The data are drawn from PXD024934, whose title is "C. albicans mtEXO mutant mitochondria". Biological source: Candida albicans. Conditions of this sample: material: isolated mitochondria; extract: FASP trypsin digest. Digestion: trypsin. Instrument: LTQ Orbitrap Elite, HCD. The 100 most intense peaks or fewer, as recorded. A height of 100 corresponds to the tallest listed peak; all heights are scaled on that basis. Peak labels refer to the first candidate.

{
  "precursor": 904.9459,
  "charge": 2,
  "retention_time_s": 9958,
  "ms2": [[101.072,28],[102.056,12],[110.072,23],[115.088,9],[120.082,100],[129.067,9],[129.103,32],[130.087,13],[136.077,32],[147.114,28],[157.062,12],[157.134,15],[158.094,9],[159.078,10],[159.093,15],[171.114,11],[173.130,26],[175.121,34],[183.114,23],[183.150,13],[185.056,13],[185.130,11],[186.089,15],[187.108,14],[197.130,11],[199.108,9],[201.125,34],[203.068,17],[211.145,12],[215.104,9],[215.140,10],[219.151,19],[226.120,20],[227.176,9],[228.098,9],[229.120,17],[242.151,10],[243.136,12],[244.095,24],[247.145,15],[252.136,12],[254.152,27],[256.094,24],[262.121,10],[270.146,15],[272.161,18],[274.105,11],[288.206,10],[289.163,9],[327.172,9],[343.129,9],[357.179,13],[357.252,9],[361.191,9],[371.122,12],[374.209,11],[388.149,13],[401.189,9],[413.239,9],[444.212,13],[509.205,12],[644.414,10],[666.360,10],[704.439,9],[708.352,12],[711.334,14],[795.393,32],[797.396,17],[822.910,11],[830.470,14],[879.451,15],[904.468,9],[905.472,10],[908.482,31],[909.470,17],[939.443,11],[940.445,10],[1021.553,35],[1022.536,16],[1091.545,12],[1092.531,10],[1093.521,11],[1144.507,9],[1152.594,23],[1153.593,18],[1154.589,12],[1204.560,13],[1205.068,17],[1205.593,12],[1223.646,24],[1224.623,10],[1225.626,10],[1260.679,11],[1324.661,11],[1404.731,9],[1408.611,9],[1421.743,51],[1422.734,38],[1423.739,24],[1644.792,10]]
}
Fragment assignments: [(175.12, "y1"), (288.21, "y2"), (708.35, "y6"), (795.39, "y7"), (908.48, "y8"), (1021.55, "y9"), (1152.59, "y10"), (1223.65, "y11"), (1421.74, "y13"), (203.07, "b2"), (274.11, "b3"), (388.15, "b4"), (158.09, "y1-NH3"), (1404.73, "y13-NH3"), (185.06, "b2-H2O"), (256.09, "b3-H2O"), (371.12, "b4-NH3"), (252.14, "internal PTA-H2O"), (270.15, "internal PTA"), (401.19, "internal PTAM"), (1153.59, "y10 13C"), (1154.59, "y10 13C2"), (1422.73, "y13 13C"), (1423.74, "y13 13C2")]
Putative peptide: N[Deamidated]SANPTAMILSSAMMLR [probable]
Elemental formula: C74H129N21O25S3
Monoisotopic mass: 1807.8631 Da
Precursor error: +7.8 ppm
Bond coverage: 11 of 16
Species: Candida albicans
Neutral mass: 1807.877 Da